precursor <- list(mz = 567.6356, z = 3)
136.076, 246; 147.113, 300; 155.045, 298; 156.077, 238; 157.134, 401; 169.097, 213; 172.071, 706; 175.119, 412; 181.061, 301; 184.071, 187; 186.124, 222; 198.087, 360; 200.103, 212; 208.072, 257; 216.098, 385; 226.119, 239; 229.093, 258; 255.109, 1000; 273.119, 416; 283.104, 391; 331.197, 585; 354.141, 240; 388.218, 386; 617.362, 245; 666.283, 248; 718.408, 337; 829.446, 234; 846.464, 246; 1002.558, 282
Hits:
  GNGAAISQGVQTTK(cam)PSK (confidence 65%)
Measured neutral mass: 1699.885 Da
Fragment matches:
* 147.113 = y(1)
* 155.045 = b(2)-NH3
* 172.071 = b(2)
* 198.087 = int. SQ-H2O
* 200.103 = int. GAA
* 216.098 = int. SQ
* 229.093 = b(3)
* 255.109 = int. SQG-H2O
* 273.119 = int. SQG
* 283.104 = b(4)-NH3
* 331.197 = y(3)
* 354.141 = b(5)-NH3
* 388.218 = int. TTK(cam)
* 617.362 = y(5)
* 718.408 = y(6)
* 829.446 = y(7)-NH3
* 846.464 = y(7)
* 1002.558 = y(9)

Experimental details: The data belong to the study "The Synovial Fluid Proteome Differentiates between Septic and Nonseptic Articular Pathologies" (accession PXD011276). Source organism: Equus caballus. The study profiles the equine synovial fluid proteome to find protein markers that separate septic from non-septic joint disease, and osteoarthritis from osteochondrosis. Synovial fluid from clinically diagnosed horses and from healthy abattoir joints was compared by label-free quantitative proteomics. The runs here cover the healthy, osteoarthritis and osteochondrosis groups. Experimental condition: material: synovial fluid; health: healthy; collection: post mortem, abattoir; extract: ProteoMiner low-abundance protein enrichment, on-bead tryptic digest. The protease used was trypsin. Mass spectrometer used: Q Exactive.